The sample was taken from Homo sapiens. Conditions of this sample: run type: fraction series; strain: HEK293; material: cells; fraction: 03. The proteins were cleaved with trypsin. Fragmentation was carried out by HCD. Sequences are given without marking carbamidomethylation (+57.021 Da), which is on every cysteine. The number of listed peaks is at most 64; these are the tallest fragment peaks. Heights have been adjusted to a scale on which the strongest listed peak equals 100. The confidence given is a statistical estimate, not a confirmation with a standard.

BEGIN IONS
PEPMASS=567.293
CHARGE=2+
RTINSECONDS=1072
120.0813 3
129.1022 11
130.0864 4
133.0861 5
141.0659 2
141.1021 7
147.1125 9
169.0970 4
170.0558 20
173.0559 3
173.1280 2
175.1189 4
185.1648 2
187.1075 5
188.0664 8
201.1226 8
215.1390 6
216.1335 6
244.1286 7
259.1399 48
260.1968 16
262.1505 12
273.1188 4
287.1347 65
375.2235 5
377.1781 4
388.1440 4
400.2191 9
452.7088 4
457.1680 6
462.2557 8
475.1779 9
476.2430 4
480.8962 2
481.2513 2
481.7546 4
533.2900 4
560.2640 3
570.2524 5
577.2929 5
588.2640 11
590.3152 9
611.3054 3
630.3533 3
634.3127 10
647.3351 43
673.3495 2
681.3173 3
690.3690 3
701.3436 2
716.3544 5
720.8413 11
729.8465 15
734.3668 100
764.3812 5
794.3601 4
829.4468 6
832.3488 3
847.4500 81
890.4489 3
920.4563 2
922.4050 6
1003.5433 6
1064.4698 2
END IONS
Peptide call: [+43.0058]-SGVISGGASDLK (99%)
Modified residues: carbamylation on the N-terminus
Calculated mass: 1132.5724 Da
Intensity explained: 70%
Bonds covered: 11 of 11
Observed mass: 1132.571 Da
Peak identities: 129.1022: y1-H2O; 130.0864: y1-NH3; 147.1125: y1; 170.0558: b2-H2O; 173.1280: internal-IS-CO; 188.0664: b2; 201.1226: internal-IS; 259.1399: a3; 260.1968: y2; 273.1188: internal-SGGA; 287.1347: b3; 375.2235: y3; 400.2191: b4; 462.2557: y4; 533.2900: y5; 590.3152: y6; 647.3351: y7; 716.3544: y8-H2O; 734.3668: y8; 829.4468: y9-H2O; 847.4500: y9; 1003.5433: y11